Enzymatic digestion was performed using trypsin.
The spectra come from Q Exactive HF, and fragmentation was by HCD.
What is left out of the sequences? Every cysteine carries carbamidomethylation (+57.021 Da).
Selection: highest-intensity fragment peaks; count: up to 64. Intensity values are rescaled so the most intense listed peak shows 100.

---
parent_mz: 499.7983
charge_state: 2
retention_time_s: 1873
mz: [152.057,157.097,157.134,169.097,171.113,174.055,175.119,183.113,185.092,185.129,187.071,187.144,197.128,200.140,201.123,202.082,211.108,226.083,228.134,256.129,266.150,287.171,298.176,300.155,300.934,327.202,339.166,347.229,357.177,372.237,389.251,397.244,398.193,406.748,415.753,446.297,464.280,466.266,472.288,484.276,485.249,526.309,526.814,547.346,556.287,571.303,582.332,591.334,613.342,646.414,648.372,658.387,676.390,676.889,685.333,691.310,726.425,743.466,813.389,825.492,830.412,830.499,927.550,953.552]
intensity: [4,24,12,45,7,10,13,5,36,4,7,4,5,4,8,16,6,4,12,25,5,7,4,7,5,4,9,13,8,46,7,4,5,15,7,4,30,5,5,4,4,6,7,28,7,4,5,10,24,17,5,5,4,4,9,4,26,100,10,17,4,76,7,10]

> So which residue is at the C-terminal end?
K = lysine.

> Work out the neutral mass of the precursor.
The neutral mass is 997.582 Da, from (m/z − 1.00728) × 2.

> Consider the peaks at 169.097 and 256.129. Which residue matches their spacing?
It works out to 87.032, which fits serine (S) (residue mass 87.032).

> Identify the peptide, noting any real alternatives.
* APSPVTVSLK (almost certain, 99%)

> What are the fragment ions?
y3+ at 347.229, y4+ at 446.297, y5+ at 547.346, y6+ at 646.414, y7+ at 743.466, y7++ at 372.237, y8+ at 830.499, y8++ at 415.753, y9+ at 927.550, y9++ at 464.280, b2+ at 169.097, b3+ at 256.129, y8-H2O++ at 406.748, a3+ at 228.134, internal-PS-CO at 157.097, internal-VT-H2O at 183.113, internal-PS at 185.092, internal-PV at 197.128, internal-VT at 201.123, internal-PVT at 298.176, internal-PVTV at 397.244, internal-PVTVS at 484.276
Probably co-isolated: ALQEAFYR [z=2] - y1+ at 175.119, b2+ at 185.129, y3+ at 485.249, y4+ at 556.287, y5+ at 685.333, y6+ at 813.389